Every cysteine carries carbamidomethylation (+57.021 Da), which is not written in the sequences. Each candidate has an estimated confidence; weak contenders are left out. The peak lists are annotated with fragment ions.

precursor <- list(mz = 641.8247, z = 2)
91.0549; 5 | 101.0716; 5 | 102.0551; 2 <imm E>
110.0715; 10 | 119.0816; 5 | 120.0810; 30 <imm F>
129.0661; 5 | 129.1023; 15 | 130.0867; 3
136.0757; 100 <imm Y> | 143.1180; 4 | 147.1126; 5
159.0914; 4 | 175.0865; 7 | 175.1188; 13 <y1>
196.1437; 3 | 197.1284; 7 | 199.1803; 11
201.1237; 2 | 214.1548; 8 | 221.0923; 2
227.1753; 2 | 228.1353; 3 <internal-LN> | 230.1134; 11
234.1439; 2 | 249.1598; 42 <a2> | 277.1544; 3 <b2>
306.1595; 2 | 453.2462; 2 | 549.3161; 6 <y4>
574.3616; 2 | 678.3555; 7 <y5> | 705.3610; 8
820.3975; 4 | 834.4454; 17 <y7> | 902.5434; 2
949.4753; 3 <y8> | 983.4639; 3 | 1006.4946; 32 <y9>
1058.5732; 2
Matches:
1. YIGDGVEFLNR - very strong, 99%
Theoretical neutral mass: 1281.6354 Da | Precursor error: -0.4 ppm | Backbone bonds with an ion: 6 of 10 | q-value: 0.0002 | Neutral mass: 1281.635 Da | Order not fixed by the main ion series: Y1-I2, G5-V6, F8-N10

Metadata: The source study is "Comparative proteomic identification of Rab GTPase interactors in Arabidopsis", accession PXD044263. This one is from Arabidopsis thaliana. Experimental condition: strain: Col-0; material: roots; treatment: naphthyl acetic acid; dose: 5 µM; time: 3 days after treatment (17 days growth); medium: 0.3x Murashige and Skoog, 1% sucrose, liquid; extract: anti-GFP co-immunoprecipitation of crosslinked microsomes. enzyme=trypsin. The mass spectrometer was Q Exactive.